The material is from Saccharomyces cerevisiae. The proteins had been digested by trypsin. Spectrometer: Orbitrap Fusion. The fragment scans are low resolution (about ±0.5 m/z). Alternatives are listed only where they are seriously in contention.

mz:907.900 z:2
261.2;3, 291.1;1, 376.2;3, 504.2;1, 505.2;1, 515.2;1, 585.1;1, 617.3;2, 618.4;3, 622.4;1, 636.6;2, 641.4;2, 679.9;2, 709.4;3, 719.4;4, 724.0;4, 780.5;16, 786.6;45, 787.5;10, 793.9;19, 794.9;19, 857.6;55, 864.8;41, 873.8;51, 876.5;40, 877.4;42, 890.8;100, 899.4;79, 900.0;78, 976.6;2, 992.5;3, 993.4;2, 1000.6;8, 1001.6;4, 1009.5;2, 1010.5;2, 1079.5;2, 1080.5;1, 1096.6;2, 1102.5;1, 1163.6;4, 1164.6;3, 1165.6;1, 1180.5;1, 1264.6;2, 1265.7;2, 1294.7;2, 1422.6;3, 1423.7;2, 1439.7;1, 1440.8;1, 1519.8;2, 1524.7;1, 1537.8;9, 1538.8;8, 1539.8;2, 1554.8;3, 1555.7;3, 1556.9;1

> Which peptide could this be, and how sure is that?
QDGSYTYH(+57.02)STNKDNK [90%]

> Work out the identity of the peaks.
261.2 y2, 376.2 y3, 618.4 y5, 719.4 y6, 1000.6 y8, 1163.6 y9, 786.6 y13(2+), 1009.5 b8, 1439.7 b12, 992.5 b8-NH3, 1422.6 b12-NH3, 1537.8 b13-NH3, 899.4 prec-H2O(2+), 993.4 b8-NH3+i, 1001.6 y8+i, 1164.6 y9+i, 1423.7 b12-NH3+i, 1440.8 b12+i, 1538.8 b13-NH3+i